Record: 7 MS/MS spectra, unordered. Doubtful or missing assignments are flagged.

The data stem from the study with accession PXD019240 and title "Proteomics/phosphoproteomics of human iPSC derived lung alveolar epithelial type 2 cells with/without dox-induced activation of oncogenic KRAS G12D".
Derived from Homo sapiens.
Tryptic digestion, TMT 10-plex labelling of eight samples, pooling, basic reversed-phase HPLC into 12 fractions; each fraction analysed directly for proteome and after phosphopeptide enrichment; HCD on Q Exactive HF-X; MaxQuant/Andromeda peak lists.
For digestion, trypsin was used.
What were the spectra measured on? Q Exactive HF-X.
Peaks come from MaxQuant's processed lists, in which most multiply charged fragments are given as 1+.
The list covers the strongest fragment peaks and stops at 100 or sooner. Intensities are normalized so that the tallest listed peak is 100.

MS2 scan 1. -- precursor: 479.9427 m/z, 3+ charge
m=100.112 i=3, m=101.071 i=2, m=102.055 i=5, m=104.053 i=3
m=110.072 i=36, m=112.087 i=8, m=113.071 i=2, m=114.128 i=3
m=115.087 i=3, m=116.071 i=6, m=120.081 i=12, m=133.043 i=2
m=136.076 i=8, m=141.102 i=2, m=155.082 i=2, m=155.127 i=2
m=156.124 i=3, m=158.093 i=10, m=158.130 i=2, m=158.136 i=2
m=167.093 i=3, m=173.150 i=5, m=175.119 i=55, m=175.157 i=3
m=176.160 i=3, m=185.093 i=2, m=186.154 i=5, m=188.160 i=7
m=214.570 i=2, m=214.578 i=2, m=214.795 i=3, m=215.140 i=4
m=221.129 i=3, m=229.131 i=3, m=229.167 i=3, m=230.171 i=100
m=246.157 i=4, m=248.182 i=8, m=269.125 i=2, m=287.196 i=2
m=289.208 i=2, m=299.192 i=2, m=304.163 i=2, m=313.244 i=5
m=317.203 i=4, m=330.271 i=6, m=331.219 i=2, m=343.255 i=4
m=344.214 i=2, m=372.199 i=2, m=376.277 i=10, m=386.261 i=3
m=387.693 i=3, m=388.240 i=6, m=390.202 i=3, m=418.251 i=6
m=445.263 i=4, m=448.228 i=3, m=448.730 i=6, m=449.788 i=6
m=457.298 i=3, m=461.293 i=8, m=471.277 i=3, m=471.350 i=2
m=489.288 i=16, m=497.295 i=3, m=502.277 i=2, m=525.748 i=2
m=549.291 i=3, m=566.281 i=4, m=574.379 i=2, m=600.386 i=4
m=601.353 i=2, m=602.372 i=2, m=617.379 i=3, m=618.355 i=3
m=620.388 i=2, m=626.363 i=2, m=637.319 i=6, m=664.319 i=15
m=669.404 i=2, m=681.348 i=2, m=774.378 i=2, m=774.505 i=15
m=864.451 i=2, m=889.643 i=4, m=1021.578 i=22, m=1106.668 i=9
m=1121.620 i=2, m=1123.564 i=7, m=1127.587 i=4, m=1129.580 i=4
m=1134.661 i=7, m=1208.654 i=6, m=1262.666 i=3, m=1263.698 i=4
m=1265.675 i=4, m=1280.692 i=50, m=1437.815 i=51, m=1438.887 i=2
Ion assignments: 102.055 -> immonium E | 104.053 -> immonium M | 112.087 -> immonium R-NH3 | 158.093 -> y1-NH3 | 175.119 -> y1 | 230.171 -> whole tag | 289.208 -> a1 | 304.163 -> y2 | 317.203 -> b1 | 418.251 -> b2 | 549.291 -> b3 | 664.319 -> b4 | 774.505 -> y4 | 1021.578 -> b5 | 1106.668 -> a6 | 1121.620 -> y7 | 1134.661 -> b6 | 1263.698 -> b7 | 1437.815 -> parent
Best hit: (+229.16)-STMDK(+229.16)LER
Posterior probability: 99%
Not ruled out: nothing close
Share of listed intensity explained: 46%

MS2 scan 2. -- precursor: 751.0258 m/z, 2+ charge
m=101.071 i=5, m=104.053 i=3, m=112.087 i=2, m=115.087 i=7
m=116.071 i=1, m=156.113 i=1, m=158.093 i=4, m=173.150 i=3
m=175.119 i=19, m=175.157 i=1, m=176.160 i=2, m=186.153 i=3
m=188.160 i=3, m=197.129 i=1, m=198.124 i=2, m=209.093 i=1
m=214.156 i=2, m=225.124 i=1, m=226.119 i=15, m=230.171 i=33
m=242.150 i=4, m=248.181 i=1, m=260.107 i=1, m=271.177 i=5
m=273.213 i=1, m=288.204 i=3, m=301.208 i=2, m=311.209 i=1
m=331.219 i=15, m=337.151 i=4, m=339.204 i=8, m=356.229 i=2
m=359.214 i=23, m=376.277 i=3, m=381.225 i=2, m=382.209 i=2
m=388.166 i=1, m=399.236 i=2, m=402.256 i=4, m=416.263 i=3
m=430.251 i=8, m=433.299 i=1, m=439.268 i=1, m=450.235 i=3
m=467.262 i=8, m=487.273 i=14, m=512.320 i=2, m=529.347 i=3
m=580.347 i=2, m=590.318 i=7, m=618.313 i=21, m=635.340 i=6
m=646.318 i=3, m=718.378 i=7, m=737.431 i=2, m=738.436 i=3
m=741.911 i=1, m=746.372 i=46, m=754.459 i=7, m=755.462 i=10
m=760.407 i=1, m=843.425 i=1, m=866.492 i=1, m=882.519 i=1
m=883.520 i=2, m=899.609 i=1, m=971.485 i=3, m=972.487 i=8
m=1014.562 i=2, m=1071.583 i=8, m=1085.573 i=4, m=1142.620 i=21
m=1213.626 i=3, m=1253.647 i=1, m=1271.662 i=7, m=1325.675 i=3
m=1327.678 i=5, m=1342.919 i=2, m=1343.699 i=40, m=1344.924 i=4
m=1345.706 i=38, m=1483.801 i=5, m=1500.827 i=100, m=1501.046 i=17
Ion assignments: 101.071 -> immonium Q | 230.171 -> whole tag | 273.213 -> a1 | 301.208 -> b1 | 376.277 -> y1 | 899.609 -> b4 | 1501.046 -> parent
Best hit: (+229.16)-AIK(+229.16)QIIK(+229.16)
Posterior probability: 75%
Not ruled out: (+229.16)-AIK(+229.16)QLIK(+229.16) [10%]
These differ only by I and L, which have the same mass.

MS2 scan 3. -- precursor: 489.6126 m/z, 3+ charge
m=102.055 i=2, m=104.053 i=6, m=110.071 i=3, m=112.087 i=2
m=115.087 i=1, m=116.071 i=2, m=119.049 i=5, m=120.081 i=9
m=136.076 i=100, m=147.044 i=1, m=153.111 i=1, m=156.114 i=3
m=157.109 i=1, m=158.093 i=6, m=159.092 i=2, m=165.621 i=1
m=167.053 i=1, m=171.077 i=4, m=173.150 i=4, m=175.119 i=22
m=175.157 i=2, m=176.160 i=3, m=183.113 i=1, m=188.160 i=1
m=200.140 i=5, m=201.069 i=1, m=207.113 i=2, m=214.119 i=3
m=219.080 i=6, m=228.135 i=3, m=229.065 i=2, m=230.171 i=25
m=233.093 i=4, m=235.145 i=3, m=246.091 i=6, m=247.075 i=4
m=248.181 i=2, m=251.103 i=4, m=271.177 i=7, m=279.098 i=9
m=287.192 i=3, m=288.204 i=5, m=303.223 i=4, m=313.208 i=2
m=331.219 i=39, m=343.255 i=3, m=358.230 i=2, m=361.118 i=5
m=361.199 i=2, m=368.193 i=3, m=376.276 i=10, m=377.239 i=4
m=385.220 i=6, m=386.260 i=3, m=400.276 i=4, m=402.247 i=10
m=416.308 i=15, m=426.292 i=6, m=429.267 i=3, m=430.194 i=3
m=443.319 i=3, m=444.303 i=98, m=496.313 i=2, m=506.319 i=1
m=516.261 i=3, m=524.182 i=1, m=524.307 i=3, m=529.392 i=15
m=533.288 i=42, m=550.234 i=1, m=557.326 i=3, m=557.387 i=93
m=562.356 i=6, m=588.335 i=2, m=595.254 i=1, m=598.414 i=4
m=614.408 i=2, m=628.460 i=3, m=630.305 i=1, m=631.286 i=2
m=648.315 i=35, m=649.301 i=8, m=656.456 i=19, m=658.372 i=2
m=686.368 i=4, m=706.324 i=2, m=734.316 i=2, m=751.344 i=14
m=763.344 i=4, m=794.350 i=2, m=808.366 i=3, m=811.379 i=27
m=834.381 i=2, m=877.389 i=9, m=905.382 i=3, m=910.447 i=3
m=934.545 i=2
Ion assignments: 104.053 -> immonium M | 112.087 -> immonium R-NH3 | 136.076 -> immonium Y | 157.109 -> y1-H2O | 158.093 -> y1-NH3 | 175.119 -> y1 | 200.140 -> int. NL-CO | 219.080 -> int. DM-CO | 228.135 -> int. NL | 230.171 -> whole tag | 246.091 -> int. MN | 247.075 -> int. DM | 251.103 -> int. YD-CO | 271.177 -> y2-NH3 | 279.098 -> int. YD | 288.204 -> y2 | 303.223 -> a1 | 331.219 -> b1 | 361.118 -> int. DMN | 385.220 -> y3-NH3 | 402.247 -> y3 | 416.308 -> a2 | 426.292 -> b2-H2O | 444.303 -> b2 | 516.261 -> y4-NH3 | 524.182 -> int. YDMN | 529.392 -> a3 | 533.288 -> y4 | 557.387 -> b3 | 628.460 -> a4 | 630.305 -> y5-H2O | 631.286 -> y5-NH3 | 648.315 -> y5 | 656.456 -> b4 | 794.350 -> y6-NH3 | 811.379 -> y6 | 910.447 -> y7 | 934.545 -> b6
Best hit: (+229.16)-TLLVYDMNLR
Posterior probability: 99%
Not ruled out: nothing close
Share of listed intensity explained: 78%

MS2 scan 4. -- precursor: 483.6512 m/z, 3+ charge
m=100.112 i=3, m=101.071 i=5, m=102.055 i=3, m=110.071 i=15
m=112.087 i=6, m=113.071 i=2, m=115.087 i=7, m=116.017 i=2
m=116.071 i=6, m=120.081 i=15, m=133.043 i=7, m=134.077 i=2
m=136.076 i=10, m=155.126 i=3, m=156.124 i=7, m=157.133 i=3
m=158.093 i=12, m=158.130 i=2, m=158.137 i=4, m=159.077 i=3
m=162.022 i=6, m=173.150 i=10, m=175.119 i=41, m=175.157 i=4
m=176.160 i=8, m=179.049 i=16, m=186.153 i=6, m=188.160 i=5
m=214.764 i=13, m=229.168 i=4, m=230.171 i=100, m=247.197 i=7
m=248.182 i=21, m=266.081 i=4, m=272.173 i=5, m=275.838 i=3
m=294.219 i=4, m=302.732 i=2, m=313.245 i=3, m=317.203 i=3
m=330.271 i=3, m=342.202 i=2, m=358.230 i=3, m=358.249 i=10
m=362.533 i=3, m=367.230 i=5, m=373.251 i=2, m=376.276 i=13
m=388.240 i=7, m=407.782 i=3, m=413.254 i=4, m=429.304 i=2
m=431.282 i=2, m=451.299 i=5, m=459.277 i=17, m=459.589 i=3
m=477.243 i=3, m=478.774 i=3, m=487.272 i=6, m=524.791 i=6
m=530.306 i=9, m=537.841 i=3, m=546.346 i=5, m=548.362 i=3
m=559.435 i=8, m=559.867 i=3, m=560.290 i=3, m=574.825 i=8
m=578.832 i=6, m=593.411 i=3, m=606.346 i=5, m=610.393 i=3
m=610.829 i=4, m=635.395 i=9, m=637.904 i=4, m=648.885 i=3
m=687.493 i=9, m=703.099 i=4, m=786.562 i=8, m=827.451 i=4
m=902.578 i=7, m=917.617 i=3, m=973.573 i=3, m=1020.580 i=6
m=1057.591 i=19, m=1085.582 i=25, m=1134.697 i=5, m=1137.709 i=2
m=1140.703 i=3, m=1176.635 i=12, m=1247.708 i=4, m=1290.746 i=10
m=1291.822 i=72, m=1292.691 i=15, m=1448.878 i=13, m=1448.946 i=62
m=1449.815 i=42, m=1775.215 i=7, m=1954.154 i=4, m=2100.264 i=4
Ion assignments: 101.071 -> immonium Q | 230.171 -> whole tag | 294.219 -> b1++ | 358.249 -> b2++ | 376.276 -> y1 | 407.782 -> b3++ | 451.299 -> b4++ | 548.362 -> y3 | 559.435 -> a1 | 635.395 -> y4 | 687.493 -> a2 | 786.562 -> a3 | 1448.946 -> parent
Best hit: (+229.16)-K(+229.16)QVSATK(+229.16)
Posterior probability: 90%
Not ruled out: nothing close
Share of listed intensity explained: 26%

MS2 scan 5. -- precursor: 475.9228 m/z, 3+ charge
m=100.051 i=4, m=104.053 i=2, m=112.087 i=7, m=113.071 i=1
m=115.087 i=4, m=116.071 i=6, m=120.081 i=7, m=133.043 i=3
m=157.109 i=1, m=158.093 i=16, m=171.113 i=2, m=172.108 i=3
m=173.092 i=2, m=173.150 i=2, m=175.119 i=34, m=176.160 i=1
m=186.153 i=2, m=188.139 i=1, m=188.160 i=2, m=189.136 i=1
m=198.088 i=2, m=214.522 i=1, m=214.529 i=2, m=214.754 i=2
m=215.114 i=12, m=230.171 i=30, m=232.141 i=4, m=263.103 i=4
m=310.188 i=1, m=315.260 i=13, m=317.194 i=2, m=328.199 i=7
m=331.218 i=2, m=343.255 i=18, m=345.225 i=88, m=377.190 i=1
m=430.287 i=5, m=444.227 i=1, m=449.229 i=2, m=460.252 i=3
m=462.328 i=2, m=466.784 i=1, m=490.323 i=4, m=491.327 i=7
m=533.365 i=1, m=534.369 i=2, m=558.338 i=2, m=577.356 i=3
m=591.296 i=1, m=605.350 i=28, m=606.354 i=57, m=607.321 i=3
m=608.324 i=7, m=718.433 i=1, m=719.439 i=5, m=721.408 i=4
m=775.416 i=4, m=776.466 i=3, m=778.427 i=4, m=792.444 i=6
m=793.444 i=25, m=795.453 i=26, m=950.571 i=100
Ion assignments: 104.053 -> immonium M | 112.087 -> immonium R-NH3 | 120.081 -> immonium F | 133.043 -> immonium C(cam) | 157.109 -> y1-H2O | 158.093 -> y1-NH3 | 175.119 -> y1 | 230.171 -> whole tag | 317.194 -> y3 | 331.218 -> b1 | 430.287 -> b2 | 558.338 -> y5 | 577.356 -> b3
Best hit: (+229.16)-TVFC(+57.02)MQLAAR
Posterior probability: 90%
Not ruled out: nothing close
Share of listed intensity explained: 19%

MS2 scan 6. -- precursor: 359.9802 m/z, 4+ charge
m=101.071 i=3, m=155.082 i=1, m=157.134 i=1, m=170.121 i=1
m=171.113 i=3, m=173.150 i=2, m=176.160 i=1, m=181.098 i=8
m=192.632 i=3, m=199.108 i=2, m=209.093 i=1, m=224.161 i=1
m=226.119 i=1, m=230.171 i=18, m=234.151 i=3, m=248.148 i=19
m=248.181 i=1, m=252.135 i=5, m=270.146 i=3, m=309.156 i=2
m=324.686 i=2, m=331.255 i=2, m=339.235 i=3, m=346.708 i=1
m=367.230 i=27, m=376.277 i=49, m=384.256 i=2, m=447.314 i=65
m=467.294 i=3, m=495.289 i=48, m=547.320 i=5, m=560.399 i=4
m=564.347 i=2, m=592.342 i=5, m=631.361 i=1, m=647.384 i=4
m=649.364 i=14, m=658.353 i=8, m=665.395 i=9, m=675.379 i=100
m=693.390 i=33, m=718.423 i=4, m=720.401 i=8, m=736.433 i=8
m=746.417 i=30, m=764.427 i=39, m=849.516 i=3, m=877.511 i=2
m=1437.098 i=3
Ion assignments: 101.071 -> immonium Q | 171.113 -> int. PT-CO | 181.098 -> int. PT-H2O | 199.108 -> int. PT | 224.161 -> y2++ | 226.119 -> int. QP | 230.171 -> whole tag | 248.148 -> b2++ | 252.135 -> int. PTA-H2O | 270.146 -> int. PTA | 339.235 -> a1 | 367.230 -> b1 | 376.277 -> y1 | 447.314 -> y2 | 467.294 -> a2 | 495.289 -> b2 | 560.399 -> y3 | 564.347 -> a3 | 592.342 -> b3 | 665.395 -> a4 | 675.379 -> b4-H2O | 693.390 -> b4 | 736.433 -> a5 | 746.417 -> b5-H2O | 764.427 -> b5 | 849.516 -> a6 | 877.511 -> b6
Best hit: (+229.16)-HQPTAIIAK(+229.16)
Posterior probability: 99%
Not ruled out: nothing close
Share of listed intensity explained: 88%

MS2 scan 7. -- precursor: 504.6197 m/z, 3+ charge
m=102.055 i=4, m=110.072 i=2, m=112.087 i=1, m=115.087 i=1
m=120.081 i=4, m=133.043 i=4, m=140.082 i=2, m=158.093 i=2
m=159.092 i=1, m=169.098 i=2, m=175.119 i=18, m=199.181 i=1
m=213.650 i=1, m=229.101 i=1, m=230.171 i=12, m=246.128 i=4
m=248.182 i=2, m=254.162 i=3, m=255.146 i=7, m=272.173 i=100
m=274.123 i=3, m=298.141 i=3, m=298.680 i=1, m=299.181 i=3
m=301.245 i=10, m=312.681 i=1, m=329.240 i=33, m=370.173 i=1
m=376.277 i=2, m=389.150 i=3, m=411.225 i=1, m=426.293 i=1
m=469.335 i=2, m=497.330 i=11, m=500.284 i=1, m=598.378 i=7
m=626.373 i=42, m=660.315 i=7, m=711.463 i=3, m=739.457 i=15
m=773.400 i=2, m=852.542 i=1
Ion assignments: 102.055 -> immonium E | 112.087 -> immonium R-NH3 | 133.043 -> immonium C(cam) | 158.093 -> y1-NH3 | 169.098 -> int. PA | 175.119 -> y1 | 230.171 -> whole tag | 246.128 -> int. IC(+57.02)-CO | 254.162 -> y2-H2O | 255.146 -> y2-NH3 | 272.173 -> y2 | 274.123 -> int. IC(+57.02) | 298.141 -> int. PAE | 301.245 -> a1 | 329.240 -> b1 | 370.173 -> y3-NH3 | 389.150 -> int. C(+57.02)LD | 411.225 -> int. PAEL | 426.293 -> b2 | 469.335 -> a3 | 497.330 -> b3 | 500.284 -> y4 | 598.378 -> a4 | 626.373 -> b4 | 660.315 -> y5 | 711.463 -> a5 | 739.457 -> b5 | 773.400 -> y6 | 852.542 -> b6
Best hit: (+229.16)-VPAELIC(+57.02)LDPR
Posterior probability: 99%
Not ruled out: nothing close
Share of listed intensity explained: 93%